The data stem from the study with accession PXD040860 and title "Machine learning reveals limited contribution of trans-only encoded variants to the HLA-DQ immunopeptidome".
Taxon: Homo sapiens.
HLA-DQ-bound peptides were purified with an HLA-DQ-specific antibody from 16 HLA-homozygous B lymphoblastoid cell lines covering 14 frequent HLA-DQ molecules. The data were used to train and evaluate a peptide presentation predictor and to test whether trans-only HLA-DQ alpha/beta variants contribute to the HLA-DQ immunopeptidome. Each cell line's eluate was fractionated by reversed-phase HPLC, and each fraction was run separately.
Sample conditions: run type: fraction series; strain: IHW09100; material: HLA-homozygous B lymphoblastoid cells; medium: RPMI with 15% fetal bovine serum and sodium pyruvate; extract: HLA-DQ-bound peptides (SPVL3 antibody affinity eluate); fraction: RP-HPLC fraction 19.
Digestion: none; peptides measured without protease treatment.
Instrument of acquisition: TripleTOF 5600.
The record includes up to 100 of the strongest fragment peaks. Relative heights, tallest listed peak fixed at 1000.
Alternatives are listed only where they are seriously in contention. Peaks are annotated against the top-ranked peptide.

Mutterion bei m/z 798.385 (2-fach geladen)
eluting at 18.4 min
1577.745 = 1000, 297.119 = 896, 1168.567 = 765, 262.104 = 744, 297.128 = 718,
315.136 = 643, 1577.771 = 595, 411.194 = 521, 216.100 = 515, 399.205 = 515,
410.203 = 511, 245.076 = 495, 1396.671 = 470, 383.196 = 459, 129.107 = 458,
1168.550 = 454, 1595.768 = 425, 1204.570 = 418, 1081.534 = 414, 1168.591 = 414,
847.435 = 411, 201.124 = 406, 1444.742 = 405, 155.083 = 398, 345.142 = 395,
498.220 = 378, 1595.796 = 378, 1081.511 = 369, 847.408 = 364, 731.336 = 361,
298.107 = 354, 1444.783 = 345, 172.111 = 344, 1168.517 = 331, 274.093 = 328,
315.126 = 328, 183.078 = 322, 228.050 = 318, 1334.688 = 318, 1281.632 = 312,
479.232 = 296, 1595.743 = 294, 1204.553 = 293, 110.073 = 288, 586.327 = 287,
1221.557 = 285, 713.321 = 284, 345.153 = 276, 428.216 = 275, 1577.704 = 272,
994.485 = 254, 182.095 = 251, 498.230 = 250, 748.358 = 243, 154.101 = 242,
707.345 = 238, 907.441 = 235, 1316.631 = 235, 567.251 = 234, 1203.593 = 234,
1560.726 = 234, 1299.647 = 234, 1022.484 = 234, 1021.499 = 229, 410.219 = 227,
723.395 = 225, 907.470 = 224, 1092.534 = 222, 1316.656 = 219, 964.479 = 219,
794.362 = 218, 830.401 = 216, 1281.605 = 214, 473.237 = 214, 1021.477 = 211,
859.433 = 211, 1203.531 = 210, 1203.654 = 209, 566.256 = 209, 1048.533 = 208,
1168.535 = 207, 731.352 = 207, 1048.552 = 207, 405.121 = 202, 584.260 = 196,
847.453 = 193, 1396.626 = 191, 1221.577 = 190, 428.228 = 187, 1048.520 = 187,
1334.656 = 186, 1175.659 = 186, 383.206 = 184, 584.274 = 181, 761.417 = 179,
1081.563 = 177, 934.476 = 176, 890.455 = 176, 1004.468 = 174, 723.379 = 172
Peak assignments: 262.104 y2+ +NE, 847.408 y7+, 994.485 y8+ +F, 1081.511 y9+ +S, 1168.550 y10+ +S, 1281.632 y11+ +L, 1396.671 y12+ +D, 315.126 b3+ +QAD, 428.216 b4+ +L, 964.479 b9+, 1092.534 b10+ +Q, 1221.577 b11+ +E, 1334.656 b12+ +L, 245.076 y2-NH3+, 830.401 y7-NH3+, 182.095 b2-H2O+, 183.078 b2-NH3+, 297.119 b3-H2O+, 298.107 b3-NH3+, 410.203 b4-H2O+, 411.194 b4-NH3+, 498.220 b5-NH3+, 584.274 b6-H2O+, 731.336 b7-H2O+, 859.433 b8-H2O+, 1204.553 b11-NH3+, 1316.656 b12-H2O+, 172.111 a2+, 1595.768 prec+, 345.142 SQE internal, 473.237 KSQE internal
Best match: QADLSSFKSQELNE
Probability: 99%
Elemental formula: C67H106N18O27
Calculated monoisotopic mass: 1594.7475 Da
Cleavages seen: 10 of 13
From protein: Low affinity immunoglobulin epsilon Fc receptor (FCER2, P06734)
Taxon: Homo sapiens
Order not shown by the fragments: Q1-A2, K8-S9, N13-E14